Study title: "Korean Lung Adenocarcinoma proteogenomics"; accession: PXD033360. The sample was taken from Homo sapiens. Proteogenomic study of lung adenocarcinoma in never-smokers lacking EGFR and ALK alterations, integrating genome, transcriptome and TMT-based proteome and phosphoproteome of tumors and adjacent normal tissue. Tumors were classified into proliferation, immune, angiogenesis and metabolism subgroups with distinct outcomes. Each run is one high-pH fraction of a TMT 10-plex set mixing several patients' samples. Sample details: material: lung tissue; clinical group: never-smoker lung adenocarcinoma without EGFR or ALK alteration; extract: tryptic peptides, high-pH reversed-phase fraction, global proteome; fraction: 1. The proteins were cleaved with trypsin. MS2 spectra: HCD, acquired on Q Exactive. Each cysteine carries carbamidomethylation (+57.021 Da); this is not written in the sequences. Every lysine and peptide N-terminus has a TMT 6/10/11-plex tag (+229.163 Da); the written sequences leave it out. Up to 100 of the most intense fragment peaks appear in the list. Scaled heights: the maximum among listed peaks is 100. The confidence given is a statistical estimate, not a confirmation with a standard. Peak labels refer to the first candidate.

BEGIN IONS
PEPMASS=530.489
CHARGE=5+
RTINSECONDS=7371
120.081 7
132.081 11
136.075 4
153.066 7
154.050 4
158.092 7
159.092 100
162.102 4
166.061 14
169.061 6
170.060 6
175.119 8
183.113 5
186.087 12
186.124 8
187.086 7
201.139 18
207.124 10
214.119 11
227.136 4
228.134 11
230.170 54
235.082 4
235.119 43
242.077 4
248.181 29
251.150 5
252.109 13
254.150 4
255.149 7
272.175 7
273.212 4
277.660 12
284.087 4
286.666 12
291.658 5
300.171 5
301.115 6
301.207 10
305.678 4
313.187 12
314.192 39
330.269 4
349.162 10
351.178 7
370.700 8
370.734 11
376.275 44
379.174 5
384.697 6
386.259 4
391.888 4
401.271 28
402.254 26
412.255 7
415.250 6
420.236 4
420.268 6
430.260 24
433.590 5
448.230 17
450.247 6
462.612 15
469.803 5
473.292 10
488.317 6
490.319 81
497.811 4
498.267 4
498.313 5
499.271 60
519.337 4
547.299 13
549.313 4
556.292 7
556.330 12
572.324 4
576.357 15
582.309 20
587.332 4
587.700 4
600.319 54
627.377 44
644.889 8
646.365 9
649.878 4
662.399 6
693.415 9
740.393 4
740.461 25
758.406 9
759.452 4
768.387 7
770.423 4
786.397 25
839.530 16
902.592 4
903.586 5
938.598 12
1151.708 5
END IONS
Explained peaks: 376.275 -> y1; 490.319 -> y2; 627.377 -> y3; 314.192 -> y3^2; 740.461 -> y4; 370.734 -> y4^2; 839.530 -> y5; 420.268 -> y5^2; 938.598 -> y6; 469.803 -> y6^2; 519.337 -> y7^2; 1151.708 -> y8; 576.357 -> y8^2; 644.889 -> y9^2; 430.260 -> y9^3; 693.415 -> y10^2; 462.612 -> y10^3; 301.207 -> b1; 473.292 -> y2-NH3; 305.678 -> y3-NH3^2; 499.271 -> b3-CH4SO; 600.319 -> b4-CH4SO; 786.397 -> b5-CH4SO; 273.212 -> a1; 301.115 -> NAD internal; 313.187 -> NVV internal; 349.162 -> PHN internal; 351.178 -> HNV internal; 412.255 -> NVVV internal; 448.230 -> PHNV internal; 450.247 -> HNVV internal; 547.299 -> PHNVV internal; 646.365 -> PHNVVV internal; 159.092 -> imm(W); 230.170 -> tag ion
Peptide matches:
#1 AM(ox)DTWLNADPHNVVVLHNK, probability 0.90
Formula: C112[13C]8H188N30[15N]2O33S
Calculated monoisotopic mass: 2647.3946 Da
Matched intensity: 59%
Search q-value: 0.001
Protein match: Tensin-1 (TNS1, Q9HBL0)
Location: 221-239
Order not fixed by the main ion series: M2-D9